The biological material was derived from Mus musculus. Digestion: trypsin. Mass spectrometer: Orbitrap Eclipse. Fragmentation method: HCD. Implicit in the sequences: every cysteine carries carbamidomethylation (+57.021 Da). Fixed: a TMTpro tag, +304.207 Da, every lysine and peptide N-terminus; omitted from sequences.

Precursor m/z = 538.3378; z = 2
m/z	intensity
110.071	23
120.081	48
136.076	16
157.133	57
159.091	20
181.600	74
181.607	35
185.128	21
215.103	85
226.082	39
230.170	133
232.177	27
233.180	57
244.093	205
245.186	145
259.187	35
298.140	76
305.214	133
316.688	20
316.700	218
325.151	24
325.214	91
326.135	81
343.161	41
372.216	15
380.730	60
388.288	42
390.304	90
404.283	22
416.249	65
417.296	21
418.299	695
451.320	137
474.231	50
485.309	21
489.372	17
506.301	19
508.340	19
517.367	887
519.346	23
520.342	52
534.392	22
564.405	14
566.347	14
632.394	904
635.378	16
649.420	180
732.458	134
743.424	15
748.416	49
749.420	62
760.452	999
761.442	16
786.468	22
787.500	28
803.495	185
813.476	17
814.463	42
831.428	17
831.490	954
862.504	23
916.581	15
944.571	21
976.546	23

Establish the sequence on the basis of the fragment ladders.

Precursor m/z 538.3378, charge 2+, neutral mass 1074.661 Da.

b ladder as read from the N-terminus, with a proton (1.007) as the base:
b1 418.299: +417.292 = L/I with the terminal +304.21
b2 517.367: +99.068 = V
b3 632.394: +115.027 = D
b4 760.452: +128.058 = Q
b5 831.490: +71.038 = A
b6 944.571: +113.081 = L/I
Subtract the last b ion from the whole peptide (MH+, less water): 113.09 = L/I

Peptide match LVDQALL; calc. mass 1074.661 Da. Caveat: nothing in these steps tells L from I.

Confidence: 99%
Annotated peaks:
- y2, 245.186
- b1, 418.299
- b2, 517.367
- b3, 632.394
- b4, 760.452
- b5, 831.490
- b6, 944.571
- b4-17, 743.424
- b5-18, 813.476
- b5-17, 814.463
- a1, 390.304
- a2, 489.372
- a4, 732.458
- a5, 803.495
- a6, 916.581
- internal AL-28, 157.133
- internal AL, 185.128
- internal VD, 215.103
- internal DQ, 244.093
- internal VDQ, 343.161
- intact tag, 305.214